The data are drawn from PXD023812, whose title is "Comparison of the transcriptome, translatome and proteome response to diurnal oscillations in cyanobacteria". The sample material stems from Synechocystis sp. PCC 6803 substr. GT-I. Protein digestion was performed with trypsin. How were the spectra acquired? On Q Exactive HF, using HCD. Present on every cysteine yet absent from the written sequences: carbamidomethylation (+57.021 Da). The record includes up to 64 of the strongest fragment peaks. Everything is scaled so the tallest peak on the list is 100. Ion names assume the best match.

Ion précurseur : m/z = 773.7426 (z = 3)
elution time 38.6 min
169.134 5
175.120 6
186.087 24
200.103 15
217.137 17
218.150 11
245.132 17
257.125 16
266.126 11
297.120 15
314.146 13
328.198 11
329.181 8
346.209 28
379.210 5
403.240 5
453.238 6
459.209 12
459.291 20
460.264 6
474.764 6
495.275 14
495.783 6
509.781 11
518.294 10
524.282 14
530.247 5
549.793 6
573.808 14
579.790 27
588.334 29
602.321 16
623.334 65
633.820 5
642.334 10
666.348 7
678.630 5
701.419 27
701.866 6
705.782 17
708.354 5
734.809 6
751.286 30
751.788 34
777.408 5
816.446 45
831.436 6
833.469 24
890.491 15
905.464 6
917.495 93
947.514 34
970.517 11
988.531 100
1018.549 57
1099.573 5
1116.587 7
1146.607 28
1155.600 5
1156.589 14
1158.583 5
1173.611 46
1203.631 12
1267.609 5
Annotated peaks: int. QG 186.087; int. AQ 200.103; a2+ 217.137; y2+ 218.150; b2+ 245.132; int. GAQ 257.125; int. HQ 266.126; int. QGQ 314.146; y3-H2O+ 328.198; y3-NH3+ 329.181; y3+ 346.209; int. IHQ 379.210; int. TDIE 459.209; y4+ 459.291; b4+ 495.275; b10++ 509.781; int. PLGGAQ 524.282; y10-H2O++ 549.793; b11++ 573.808; y5+ 588.334; b12++ 602.321; b5+ 623.334; y12-H2O++ 642.334; b13++ 666.348; y6+ 701.419; b14++ 701.866; y7+ 816.446; b7+ 833.469; b8+ 890.491; y8+ 917.495; b9+ 947.514; y9-H2O+ 970.517; y9+ 988.531; b10+ 1018.549; y10+ 1116.587; b11+ 1146.607; y11-H2O+ 1155.600; y11-NH3+ 1156.589; y11+ 1173.611; b12+ 1203.631
Best candidate: IMIHQPLGGAQGQATDIEIQAK
How sure: near certain
Molecular formula: C100H167N29O32S
Calculated monoisotopic mass: 2318.2053 Da
Bonds covered: 17 of 21
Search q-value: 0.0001
From protein: ATP-dependent Clp protease proteolytic subunit 1 (clpP1, P54416)
Residues: 118-139
Measured neutral mass: 2318.206 Da